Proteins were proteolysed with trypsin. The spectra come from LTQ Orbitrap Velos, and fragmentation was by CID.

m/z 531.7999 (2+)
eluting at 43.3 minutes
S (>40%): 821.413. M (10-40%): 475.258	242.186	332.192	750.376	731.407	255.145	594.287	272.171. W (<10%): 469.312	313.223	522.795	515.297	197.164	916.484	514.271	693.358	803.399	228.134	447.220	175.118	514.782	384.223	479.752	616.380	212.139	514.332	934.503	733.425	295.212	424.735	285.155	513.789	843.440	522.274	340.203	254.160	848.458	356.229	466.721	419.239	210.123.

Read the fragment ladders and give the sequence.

The uncharged mass of the precursor at m/z 531.7999 (2+) is 1061.585 Da.

y ions: C-terminus first, starting mass water plus a proton (19.018):
y? 332.192: +313.174 = a stretch of undetermined residues
y? 447.220: +115.028 = D
y? 594.287: +147.067 = F
y? 693.358: +99.071 = V
y? 750.376: +57.018 = G
y? 821.413: +71.037 = A
Whole peptide (MH+) minus the last y ion: 241.18 = a gap that fits K + L/I (order open)

The b series is read from the N-terminus and starts from a proton (1.007):
b2 242.186: +241.179 = a gap that fits K + L/I (order open)
b3 313.223: +71.037 = A
b? 469.312: +156.089 = a gap that fits R, or G + V (order open)
b? 616.380: +147.068 = F
b? 731.407: +115.027 = D
b? 916.484: +185.077 = a gap that fits A + N, or G + Q (order open)
Last b -> MH+ - H2O (whole peptide): 128.10 = K

These steps get as far as {241.179}AGVFD{185.077}K, leaving the gaps open.

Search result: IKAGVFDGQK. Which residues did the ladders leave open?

IK accounts for the 241.179 gap (calc. 241.179).
GQ accounts for the 185.077 gap (calc. 185.080).
Calculated mass 1061.587 Da; observed 1061.585 Da.

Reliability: confident, 99%
Peak annotations: y8 (821.413) | y9 2+ (475.258) | b2 (242.186) | y3 (332.192) | y7 (750.376) | b7 (731.407) | y5 (594.287) | b5 (469.312) | b3 (313.223) | p-H2O 2+ (522.795) | b9 (916.484) | y6 (693.358) | y8-H2O (803.399) | internal AGV (228.134) | y4 (447.220) | b6 (616.380) | b3-H2O (295.212) | internal KAGV (356.229)